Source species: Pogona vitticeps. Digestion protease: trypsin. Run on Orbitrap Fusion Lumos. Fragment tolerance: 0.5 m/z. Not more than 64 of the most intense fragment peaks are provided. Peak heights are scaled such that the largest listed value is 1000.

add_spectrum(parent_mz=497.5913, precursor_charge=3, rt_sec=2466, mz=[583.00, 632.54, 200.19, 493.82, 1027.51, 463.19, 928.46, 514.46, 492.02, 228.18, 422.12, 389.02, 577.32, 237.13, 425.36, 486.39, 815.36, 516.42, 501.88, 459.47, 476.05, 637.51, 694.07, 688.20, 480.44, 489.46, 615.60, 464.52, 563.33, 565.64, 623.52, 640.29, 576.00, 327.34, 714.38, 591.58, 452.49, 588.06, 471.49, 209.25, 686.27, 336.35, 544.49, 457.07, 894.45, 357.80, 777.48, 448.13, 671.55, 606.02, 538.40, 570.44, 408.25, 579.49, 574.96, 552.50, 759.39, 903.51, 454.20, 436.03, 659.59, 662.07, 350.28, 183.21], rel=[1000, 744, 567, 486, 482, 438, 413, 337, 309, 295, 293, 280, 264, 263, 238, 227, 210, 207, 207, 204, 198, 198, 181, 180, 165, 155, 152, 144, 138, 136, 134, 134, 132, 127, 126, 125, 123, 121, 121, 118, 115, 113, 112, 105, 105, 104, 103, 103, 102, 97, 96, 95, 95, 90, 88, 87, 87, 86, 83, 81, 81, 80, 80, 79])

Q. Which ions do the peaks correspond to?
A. 577.32 is y5, 714.38 is y6, 357.80 is y6^2, 815.36 is y7, 408.25 is y7^2, 928.46 is y8, 1027.51 is y9, 514.46 is y9^2, 583.00 is y10^2, 632.54 is y11^2, 228.18 is b2, 327.34 is b3, 563.33 is b5, 777.48 is b7, 486.39 is b9^2, 615.60 is b11^2, 200.19 is a2

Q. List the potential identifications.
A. NLVHVITHGEEKD
ID confidence: firm, 99%